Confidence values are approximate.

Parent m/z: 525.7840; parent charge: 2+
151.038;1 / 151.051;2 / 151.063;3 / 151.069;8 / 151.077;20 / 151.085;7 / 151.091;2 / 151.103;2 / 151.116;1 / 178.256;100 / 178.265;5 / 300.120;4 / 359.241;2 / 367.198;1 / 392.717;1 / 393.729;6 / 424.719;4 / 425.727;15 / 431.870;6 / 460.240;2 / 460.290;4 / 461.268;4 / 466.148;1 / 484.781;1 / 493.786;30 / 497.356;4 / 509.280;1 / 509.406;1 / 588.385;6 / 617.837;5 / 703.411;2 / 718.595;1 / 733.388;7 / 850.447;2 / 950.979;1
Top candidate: TVM[Oxidation]DKTRAL, 0.90
Mods: oxidation on M3
Formula: C43H79N13O15S
Calculated monoisotopic mass: 1049.5539 Da
Error: -0.5 ppm
Cleavages seen: 7 of 8
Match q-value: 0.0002
Residues whose order the peaks leave open: T1-V2
Ions assigned:
- y3, 359.24
- y7-CH4SO²⁺, 393.73
- b7²⁺, 424.72
- y7²⁺, 425.73
- b8²⁺, 460.24
- y4, 460.29
- parent-CH4SO²⁺, 493.79
- y5, 588.39
- y6, 703.41
- y7, 850.45

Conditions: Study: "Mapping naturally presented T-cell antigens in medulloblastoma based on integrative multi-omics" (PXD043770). The sample was taken from Homo sapiens. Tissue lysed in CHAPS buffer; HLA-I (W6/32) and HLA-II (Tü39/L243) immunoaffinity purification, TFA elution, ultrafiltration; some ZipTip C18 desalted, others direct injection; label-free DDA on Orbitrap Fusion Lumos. Recorded for this sample: material: brain tumor tissue; clinical group: medulloblastoma; extract: HLA class I immunoprecipitation (W6/32). Which protease was used? None; the peptides were measured undigested. The peptide ions were fragmented by CID; the mass spectrometer was Orbitrap Fusion Lumos.